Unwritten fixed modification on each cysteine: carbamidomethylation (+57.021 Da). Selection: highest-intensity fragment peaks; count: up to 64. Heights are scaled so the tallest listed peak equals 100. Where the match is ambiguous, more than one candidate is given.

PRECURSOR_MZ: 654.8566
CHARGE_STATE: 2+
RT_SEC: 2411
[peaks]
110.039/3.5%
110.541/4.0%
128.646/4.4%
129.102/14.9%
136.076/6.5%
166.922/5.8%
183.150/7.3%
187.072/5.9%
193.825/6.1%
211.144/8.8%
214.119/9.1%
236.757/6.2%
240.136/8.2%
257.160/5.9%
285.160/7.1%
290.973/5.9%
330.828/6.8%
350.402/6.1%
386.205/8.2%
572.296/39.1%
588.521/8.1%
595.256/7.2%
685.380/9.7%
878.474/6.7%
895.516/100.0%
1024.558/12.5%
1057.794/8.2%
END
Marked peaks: 572.296 (y_4), 685.380 (y_5 +L), 895.516 (y_7 +PL), 1024.558 (y_8 +E), 214.119 (b_3 +GVG), 285.160 (b_4 +A), 129.102 (a_2), 257.160 (a_4), 183.150 (int. PL-CO), 211.144 (int. PL)
Best match: GVGAEPLLPWNR
Certainty: 90%
Molecular formula: C60H93N17O16 | Mass error: +0.0 ppm | Share of listed intensity explained: 67% | Backbone bonds with an ion: 5 of 11 | Protein: 5'-3' exoribonuclease 2 (XRN2, Q9H0D6) | Residues: 884-895 | Organism: Homo sapiens

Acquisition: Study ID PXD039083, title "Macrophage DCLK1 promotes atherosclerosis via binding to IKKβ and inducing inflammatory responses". Biological source: Homo sapiens. The study asks how macrophage DCLK1 promotes atherosclerosis. Proteins binding DCLK1 were identified by anti-Flag co-immunoprecipitation from 293T cells transfected with Flag-DCLK1, with IgG as negative control, followed by LC-MS/MS. Sample details: strain: HEK293T; material: cell lysate immunoprecipitate; genotype: Flag-DCLK1 overexpression; extract: co-immunoprecipitation. Protein digestion was performed with trypsin. The instrument was Q Exactive Plus, and the fragmentation method was HCD.